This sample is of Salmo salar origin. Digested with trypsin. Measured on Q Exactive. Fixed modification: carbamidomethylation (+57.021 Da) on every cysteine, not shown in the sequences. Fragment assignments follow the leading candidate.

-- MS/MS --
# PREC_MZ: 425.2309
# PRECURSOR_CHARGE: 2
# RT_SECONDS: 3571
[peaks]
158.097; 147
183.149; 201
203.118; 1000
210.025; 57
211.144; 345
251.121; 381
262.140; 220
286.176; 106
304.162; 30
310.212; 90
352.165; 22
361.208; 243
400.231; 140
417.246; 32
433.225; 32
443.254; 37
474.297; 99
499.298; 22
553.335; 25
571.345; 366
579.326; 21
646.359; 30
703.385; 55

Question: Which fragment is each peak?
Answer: 262.140: y2 +DK | 361.208: y3 +V | 474.297: y4 +L | 571.345: y5 +P | 286.176: y5++ | 553.335: y5-H2O | 251.121: a2 | 310.212: PLV internal

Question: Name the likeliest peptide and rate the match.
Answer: FMPLVDK (prob. 0.98)

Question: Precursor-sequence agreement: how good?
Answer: Using the theoretical m/z of 425.2306, one obtains an error of +0.7 ppm.